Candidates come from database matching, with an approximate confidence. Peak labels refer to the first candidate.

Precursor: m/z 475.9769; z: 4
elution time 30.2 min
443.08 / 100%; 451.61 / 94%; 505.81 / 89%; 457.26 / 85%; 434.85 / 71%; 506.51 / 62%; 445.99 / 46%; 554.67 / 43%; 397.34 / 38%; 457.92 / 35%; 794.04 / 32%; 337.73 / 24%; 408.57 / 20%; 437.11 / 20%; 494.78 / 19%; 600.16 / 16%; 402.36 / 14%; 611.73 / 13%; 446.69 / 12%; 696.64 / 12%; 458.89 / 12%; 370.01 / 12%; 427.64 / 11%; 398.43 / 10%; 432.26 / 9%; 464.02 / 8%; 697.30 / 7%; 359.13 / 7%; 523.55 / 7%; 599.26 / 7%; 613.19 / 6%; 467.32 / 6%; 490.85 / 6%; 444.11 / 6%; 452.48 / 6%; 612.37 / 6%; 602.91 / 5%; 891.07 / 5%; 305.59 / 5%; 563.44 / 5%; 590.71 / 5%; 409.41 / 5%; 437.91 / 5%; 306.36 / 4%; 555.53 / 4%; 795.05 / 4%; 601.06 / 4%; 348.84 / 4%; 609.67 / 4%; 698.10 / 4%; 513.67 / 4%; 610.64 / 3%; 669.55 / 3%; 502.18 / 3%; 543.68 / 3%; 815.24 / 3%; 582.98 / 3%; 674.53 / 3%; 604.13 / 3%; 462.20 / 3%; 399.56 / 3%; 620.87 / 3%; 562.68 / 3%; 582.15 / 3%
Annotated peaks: 337.73 [y9^3], 370.01 [y10^3], 397.34 [b8-H3PO4^2], 402.36 [y11^3], 432.26 [b3], 434.85 [y12^3], 437.11 [b8-H2O^2], 445.99 [b9-H3PO4^2 or b8^2], 451.61 [parent-H3PO4^4], 457.26 [y8^2], 502.18 [b5-H3PO4], 505.81 [y9^2], 554.67 [y10^2], 582.15 [b5-H2O], 599.26 [b6-H3PO4], 600.16 [b5], 601.06 [b5 13C], 602.91 [y11^2], 697.30 [b6], 794.04 [b7], 795.05 [b7 13C]
Hits: {"S[+79.9663]PS[+79.9663]PAPPPPPPPPPPRR": "99%"}
Mods: phosphorylation on S1 and phosphorylation on S3; Calculated mass: 1899.8798 Da; Precursor mass error: -0.7 ppm; Matched intensity: 58%; Backbone bonds with an ion: 6 of 16; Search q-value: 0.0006; From protein: Serine/arginine repetitive matrix protein 1 (Srrm1, Q52KI8); Location: 572-588; Protein's organism: Mus musculus; Observed mass: 1899.878 Da; Residues whose order the peaks leave open: S1-S3, P4-A5, P10-R17

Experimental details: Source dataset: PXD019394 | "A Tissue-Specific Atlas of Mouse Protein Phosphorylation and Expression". Species sampled: Mus musculus. Recorded for this sample: run type: fraction series; material: testis; extract: phosphopeptides, SCX-IMAC enrichment; fraction: 9. For digestion, trypsin was used. Fragmentation: CID; instrument: LTQ Orbitrap. Low-resolution MS/MS; allow 0.5 m/z on fragment masses.